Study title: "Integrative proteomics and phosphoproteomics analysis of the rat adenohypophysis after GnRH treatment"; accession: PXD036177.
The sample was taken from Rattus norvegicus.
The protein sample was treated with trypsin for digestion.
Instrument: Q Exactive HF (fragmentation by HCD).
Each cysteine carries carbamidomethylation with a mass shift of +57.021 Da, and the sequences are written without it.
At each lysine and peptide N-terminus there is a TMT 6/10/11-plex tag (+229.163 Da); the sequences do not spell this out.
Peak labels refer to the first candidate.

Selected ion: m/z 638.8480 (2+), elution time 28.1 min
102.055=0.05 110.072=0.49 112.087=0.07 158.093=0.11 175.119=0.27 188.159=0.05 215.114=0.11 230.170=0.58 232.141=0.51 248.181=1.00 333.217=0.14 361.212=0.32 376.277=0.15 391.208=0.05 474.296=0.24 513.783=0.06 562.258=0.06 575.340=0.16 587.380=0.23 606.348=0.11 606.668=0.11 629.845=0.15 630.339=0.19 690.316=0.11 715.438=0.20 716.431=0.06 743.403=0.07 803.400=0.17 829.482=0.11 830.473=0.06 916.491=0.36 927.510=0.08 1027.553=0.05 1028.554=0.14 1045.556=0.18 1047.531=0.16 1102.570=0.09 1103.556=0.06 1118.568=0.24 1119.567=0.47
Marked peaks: 230.170 cleaved tag, 232.141 y2, 916.491 y8, 361.212 b1, 175.119 y1, 474.296 b2, 587.380 b3, 715.438 b4, 630.339 precursor-NH3++, 1045.556 b7, 803.400 y7, 629.845 precursor-H2O++, 333.217 a1, 690.316 y6, 158.093 y1-NH3, 829.482 b5, 215.114 y2-NH3, 1102.570 b8, 112.087 R-NH3 immonium, 562.258 y5, 1027.553 b7-H2O, 102.055 E immonium
Rank 1: MLLQNSEGR, 99%
Mods: only the fixed ones
Molecular formula: C50[13C]4H94N15[15N]O17S
Theoretical neutral mass: 1275.6808 Da
Bonds covered: 7 of 8
Source protein: U5 small nuclear ribonucleoprotein 200 kDa helicase (Snrnp200, F1LNJ2)
Location: 1370-1378
Protein's organism: Rattus norvegicus